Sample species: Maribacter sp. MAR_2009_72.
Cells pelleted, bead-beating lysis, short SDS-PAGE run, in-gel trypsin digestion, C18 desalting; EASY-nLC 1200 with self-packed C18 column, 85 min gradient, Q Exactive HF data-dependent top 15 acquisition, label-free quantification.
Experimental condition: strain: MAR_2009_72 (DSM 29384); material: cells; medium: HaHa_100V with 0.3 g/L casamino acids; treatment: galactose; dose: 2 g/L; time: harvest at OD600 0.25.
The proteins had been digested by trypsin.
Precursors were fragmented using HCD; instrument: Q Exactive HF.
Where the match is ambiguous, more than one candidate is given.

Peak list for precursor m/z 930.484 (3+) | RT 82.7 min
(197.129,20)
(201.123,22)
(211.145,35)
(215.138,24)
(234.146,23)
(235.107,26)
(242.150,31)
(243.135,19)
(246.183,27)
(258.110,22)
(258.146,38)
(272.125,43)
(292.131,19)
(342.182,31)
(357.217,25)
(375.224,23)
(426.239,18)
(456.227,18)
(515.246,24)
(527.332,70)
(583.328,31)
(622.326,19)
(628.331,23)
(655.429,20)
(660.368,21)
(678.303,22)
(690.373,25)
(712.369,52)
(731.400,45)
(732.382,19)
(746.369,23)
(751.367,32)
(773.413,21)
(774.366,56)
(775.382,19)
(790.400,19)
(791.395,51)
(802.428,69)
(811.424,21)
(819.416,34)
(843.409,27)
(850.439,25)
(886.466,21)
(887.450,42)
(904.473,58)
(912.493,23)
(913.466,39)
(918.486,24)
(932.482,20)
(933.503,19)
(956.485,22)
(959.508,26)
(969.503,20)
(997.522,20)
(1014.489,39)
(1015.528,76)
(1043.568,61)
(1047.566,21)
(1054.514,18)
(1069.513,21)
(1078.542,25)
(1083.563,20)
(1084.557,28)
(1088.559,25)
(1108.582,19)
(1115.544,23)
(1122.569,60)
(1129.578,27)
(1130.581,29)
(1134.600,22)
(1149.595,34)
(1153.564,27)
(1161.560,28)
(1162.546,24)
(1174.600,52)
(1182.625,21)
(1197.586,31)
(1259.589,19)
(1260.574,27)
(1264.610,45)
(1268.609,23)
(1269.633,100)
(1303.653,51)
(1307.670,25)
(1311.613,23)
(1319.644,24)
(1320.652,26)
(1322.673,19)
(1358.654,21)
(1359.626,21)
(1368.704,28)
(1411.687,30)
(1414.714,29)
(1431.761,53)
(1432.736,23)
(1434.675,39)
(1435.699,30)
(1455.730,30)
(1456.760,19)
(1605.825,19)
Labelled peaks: 246.183 y2 +VK, 375.224 y3 +E, 731.400 y6 +NEI, 802.428 y7 +A, 1043.568 y9 +LQ, 1174.600 y10 +M, 1303.653 y11 +E, 515.246 b5, 628.331 b6 +L, 791.395 b7 +Y, 904.473 b8 +I, 357.217 y3-H2O, 912.493 y8-H2O, 913.466 y8-NH3, 1129.578 y19-NH3++, 774.366 b7-NH3, 886.466 b8-H2O, 887.450 b8-NH3, 342.182 PLM internal, 583.328 PLMIQ internal, 712.369 PLMIQE internal
Best candidate: IANSELYIPLMIQEMLQANEIEVK
P(correct): 0.90
Matched intensity: 28% | Cleavages seen: 11 of 23